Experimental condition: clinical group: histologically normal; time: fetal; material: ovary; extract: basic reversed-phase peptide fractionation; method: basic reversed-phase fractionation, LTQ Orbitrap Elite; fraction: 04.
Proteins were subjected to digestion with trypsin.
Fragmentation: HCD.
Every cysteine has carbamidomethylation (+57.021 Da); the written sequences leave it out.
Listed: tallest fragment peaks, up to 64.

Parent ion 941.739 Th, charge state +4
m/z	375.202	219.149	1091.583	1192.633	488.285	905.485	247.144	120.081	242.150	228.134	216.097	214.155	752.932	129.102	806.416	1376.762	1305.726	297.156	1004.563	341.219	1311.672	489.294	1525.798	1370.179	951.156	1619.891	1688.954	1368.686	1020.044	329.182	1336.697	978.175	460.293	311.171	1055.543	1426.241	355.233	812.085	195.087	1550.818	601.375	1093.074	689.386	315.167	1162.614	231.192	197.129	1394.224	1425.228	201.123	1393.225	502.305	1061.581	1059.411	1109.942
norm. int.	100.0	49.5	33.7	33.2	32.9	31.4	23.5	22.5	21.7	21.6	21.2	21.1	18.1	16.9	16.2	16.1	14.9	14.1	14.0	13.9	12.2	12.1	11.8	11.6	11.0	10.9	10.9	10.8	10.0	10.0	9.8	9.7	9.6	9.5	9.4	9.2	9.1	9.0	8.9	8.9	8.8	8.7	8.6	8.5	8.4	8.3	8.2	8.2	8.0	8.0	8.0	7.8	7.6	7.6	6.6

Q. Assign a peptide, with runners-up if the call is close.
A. {"FVQLINTVLNGDQHFM(+15.99)SALDKALTSVVNYREPK": "99%"}

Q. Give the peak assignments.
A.
- y6, 806.416
- y7, 905.485
- y8, 1004.563
- y9, 1091.583
- y10, 1192.633
- y11, 1305.726
- y12, 1376.762
- y13++, 752.932
- y14, 1619.891
- y19++, 1093.074
- y23++, 1311.672
- y24++, 1368.686
- y25++, 1425.228
- b2, 247.144
- b3, 375.202
- b4, 488.285
- b5, 601.375
- y1-H2O, 129.102
- y25-CH4SO++, 1393.225
- a2, 219.149
- a4, 460.293
- TV internal, 201.123
- QL-CO internal, 214.155
- NT internal, 216.097
- VQ internal, 228.134
- QL internal, 242.150
- NTV-H2O internal, 297.156
- INT-H2O internal, 311.171
- NTV internal, 315.167
- INT internal, 329.182
- VQL internal, 341.219
- QLI internal, 355.233
- immonium F, 120.081

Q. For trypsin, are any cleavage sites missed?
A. It contains 2, located after K21 and R30.

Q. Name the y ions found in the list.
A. y6, y7, y8, y9, y10, y11, y12, y13, y14, y19, y23, y24 and y25.

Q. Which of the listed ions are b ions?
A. b2, b3, b4 and b5.